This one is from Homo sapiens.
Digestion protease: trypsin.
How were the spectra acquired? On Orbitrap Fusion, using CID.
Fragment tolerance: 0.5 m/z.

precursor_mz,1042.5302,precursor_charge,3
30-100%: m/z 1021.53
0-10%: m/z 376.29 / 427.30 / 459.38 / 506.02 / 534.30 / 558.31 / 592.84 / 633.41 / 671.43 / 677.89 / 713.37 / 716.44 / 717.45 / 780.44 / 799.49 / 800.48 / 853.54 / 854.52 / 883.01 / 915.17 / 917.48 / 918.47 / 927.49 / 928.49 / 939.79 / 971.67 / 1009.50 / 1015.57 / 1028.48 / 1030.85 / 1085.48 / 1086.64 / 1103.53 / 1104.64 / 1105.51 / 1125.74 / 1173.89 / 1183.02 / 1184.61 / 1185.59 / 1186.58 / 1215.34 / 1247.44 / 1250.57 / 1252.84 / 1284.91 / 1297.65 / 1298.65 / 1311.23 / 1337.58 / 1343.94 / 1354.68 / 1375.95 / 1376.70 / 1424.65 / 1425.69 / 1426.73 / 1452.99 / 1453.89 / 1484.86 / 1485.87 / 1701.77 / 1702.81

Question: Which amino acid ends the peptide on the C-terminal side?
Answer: K, that is, lysine.

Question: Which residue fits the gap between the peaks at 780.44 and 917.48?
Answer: Taking the difference yields 137.04, in agreement with histidine (H), residue mass 137.06.

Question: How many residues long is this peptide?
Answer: Number of residues: 23.

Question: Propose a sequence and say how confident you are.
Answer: [TMT6plex]-AQELQQTGVLGAFESSFWHM[Oxidation]QEK[TMT6plex]
P(correct): 0.99
Close rivals: none close

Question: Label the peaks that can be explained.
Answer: 376.29 y1, 558.31 b3, 633.41 y3, 671.43 b4, 780.44 y4, 799.49 b5, 800.48 b5 13C, 917.48 y5, 918.47 y5 13C, 927.49 b6, 928.49 b6 13C, 1103.53 y6, 1104.64 y6 13C, 1173.89 b19^2, 1184.61 b9, 1185.59 b9 13C, 1247.44 b20^2, 1297.65 b10, 1298.65 b10 13C, 1375.95 b22^2, 1425.69 b12, 1426.73 b12 13C, 1701.77 b14, 1702.81 b14 13C

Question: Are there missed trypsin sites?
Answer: The peptide contains none.